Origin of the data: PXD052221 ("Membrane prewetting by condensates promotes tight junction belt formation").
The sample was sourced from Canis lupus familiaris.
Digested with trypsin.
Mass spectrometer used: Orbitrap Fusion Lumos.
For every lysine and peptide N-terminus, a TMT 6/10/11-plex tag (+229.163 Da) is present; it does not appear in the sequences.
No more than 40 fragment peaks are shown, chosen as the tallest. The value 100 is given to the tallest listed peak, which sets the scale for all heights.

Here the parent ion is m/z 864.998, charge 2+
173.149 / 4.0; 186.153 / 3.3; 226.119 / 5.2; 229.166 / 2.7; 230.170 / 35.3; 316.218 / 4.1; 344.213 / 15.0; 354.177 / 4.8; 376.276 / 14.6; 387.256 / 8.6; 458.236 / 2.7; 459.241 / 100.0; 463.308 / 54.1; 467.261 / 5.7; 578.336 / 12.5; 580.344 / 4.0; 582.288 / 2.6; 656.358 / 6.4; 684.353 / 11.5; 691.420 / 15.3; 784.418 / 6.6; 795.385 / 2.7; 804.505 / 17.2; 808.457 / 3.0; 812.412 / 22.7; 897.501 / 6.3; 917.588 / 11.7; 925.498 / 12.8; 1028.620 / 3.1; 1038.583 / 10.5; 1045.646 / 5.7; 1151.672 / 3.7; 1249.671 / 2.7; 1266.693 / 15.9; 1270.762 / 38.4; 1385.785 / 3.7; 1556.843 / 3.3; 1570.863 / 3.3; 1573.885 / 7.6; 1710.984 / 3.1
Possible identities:
  NDPQQLLLDSK	99%
Mods: only the fixed ones
Formula: C70[13C]8H131N17[15N]2O24
Share of listed intensity explained: 91%
Bond coverage: 9 of 10
Protein: Unconventional myosin-Vb (MYO5B, A0A8P0T007)
Protein positions: 1830-1840
What each peak is: 226.119 is internal-PQ | 230.170 is intact tag | 316.218 is a1 | 344.213 is b1 | 354.177 is internal-PQQ | 376.276 is y1 | 459.241 is b2 | 463.308 is y2 | 467.261 is internal-PQQL | 578.336 is y3 | 580.344 is internal-PQQLL | 656.358 is a4 | 684.353 is b4 | 691.420 is y4 | 784.418 is a5 | 795.385 is b5-NH3 | 804.505 is y5 | 812.412 is b5 | 897.501 is a6 | 917.588 is y6 | 925.498 is b6 | 1028.620 is y7-NH3 | 1038.583 is b7 | 1045.646 is y7 | 1151.672 is b8 | 1249.671 is b9-NH3 | 1266.693 is b9 | 1270.762 is y9 | 1385.785 is y10